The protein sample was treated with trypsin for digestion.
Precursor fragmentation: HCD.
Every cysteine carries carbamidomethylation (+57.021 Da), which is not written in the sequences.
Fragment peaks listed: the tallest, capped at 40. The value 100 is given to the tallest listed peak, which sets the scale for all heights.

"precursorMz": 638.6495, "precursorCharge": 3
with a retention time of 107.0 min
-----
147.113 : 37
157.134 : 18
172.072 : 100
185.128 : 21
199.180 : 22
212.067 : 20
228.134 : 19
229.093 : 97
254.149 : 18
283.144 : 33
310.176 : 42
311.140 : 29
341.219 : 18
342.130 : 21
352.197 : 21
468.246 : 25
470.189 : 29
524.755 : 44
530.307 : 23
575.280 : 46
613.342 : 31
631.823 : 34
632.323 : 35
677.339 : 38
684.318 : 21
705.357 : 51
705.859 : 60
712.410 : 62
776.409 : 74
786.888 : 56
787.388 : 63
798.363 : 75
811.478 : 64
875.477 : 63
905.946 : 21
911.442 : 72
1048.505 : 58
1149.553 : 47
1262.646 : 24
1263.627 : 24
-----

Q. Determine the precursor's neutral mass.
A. Neutral mass = 3 × (m/z − 1.00728) = 1912.927 Da.

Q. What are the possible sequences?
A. NGGLYFLTHINSESAYK 99%

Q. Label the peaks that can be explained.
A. 147.113 = y1; 172.072 = b2; 212.067 = b3-NH3; 228.134 = int. IN; 229.093 = b3; 283.144 = int. YF-CO; 310.176 = y2; 311.140 = int. YF; 352.197 = int. LTH; 468.246 = y4; 524.755 = y9^2; 575.280 = y10^2; 631.823 = y11^2; 632.323 = y11^2+i; 684.318 = y6; 705.357 = y12^2; 705.859 = y12^2+i; 786.888 = y13^2; 787.388 = y13^2+i; 798.363 = y7; 911.442 = y8; 1048.505 = y9; 1149.553 = y10; 1262.646 = y11
Probably mixed in: IASLSPEDQVVVM(ox)QNLR, 3+, precursor 639.00. Ions: 185.128 = b2; 530.307 = y4; 677.339 = y5; 776.409 = y6; 875.477 = y7